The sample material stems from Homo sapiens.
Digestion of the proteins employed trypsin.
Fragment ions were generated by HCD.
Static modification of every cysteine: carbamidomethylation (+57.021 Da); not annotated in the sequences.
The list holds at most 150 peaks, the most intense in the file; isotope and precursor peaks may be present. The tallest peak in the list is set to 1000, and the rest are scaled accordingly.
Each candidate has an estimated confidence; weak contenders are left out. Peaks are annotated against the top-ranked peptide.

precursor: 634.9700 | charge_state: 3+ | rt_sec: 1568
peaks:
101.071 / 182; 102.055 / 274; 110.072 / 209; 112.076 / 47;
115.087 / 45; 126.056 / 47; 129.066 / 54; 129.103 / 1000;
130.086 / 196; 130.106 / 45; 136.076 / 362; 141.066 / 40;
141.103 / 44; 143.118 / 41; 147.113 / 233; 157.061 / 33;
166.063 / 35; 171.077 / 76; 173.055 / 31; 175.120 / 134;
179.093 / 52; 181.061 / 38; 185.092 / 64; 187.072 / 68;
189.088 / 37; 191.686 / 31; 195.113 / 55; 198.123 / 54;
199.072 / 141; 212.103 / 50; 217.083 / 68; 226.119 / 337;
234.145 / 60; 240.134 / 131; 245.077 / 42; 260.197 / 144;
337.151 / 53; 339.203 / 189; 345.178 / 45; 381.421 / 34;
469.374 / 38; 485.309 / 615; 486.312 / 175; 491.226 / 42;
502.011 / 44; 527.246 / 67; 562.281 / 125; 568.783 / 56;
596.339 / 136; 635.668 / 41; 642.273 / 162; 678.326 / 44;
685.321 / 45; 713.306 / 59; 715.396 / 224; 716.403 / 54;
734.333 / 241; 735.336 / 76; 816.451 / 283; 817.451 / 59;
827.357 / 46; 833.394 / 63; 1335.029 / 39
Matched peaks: y1-18 (129.103) | y4 (485.309) | y7 (816.451) | a1 (102.055) | y1 (147.113) | y6 (715.396) | y1-17 (130.086) | int PQL (339.203) | imm Q (101.071) | y4+i (486.312) | b6-18 (642.273) | y2 (260.197) | b2-18 (199.072) | y5-18 (596.339) | b2 (217.083) | b5-18 (527.246) | y7+i (817.451) | b7-18 (713.306) | y6+i (716.403) | b8-18 (827.357) | int SEK (345.178) | y1-18+i (130.106) | a2 (189.088)
Best match: ESEKADANNQTTEPQLK [very likely]
Modified residues: none; Formula: C77H127N23O33; Calculated monoisotopic mass: 1901.8967 Da; Mass error: -4.5 ppm; Bond coverage: 6 of 16; From protein: Neutrophil cytosol factor 2 (NCF2, P19878); Precursor neutral mass: 1901.888 Da; Order not fixed by the main ion series: E1-S2, E3-Q10, T12-E13, P14-Q15